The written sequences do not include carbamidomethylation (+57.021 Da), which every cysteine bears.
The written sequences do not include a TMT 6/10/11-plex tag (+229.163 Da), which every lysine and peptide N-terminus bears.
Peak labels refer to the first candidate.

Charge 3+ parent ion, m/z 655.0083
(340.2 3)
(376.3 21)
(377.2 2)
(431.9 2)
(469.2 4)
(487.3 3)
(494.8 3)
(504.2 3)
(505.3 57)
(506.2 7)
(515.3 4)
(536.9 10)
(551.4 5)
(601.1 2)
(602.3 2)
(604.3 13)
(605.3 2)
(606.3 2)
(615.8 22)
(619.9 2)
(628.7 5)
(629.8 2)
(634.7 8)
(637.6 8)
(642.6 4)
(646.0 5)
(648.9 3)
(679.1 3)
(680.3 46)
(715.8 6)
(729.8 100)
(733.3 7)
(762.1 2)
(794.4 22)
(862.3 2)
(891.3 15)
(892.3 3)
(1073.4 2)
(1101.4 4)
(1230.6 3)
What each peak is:
- 376.3: y1 +K
- 505.3: y2 +E
- 604.3: y3 +V
- 733.3: y4 +E
- 862.3: y5 +E
- 536.9: y7^2+ +PL
- 515.3: b3 +ADV
- 602.3: b4 +S
- 891.3: b6 +CE
- 494.8: b7^2+ +P
- 1101.4: b8 +L
- 551.4: b8^2+
- 1230.6: b9 +E
- 615.8: b9^2+
- 680.3: b10^2+ +E
- 729.8: b11^2+ +V
- 794.4: b12^2+ +E
- 715.8: y10-H2O^2+
- 377.2: y1 M+1
- 506.2: y2 M+1
- 605.3: y3 M+1
- 892.3: b6 M+1
Rank 1: ADVSCEPLEEVEK (very strong, 99%)
PTMs: only the fixed ones | Elemental formula: C78[13C]8H141N17[15N]2O30S | Calculated mass: 1962.0022 Da | Precursor mass error: +0.5 ppm | Bond coverage: 9 of 12 | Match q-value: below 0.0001 | Order not fixed by the main ion series: A1-V3, C5-E6

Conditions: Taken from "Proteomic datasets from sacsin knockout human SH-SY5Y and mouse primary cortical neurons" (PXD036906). The sample was obtained from Mus musculus. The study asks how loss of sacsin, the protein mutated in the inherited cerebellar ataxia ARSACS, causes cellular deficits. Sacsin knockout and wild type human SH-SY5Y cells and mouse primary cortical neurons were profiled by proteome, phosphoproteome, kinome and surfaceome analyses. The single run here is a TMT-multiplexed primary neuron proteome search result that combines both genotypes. Proteins were cut into peptides with trypsin. How were the ions fragmented? By CID. MS2 resolution: low (0.5 m/z tolerance).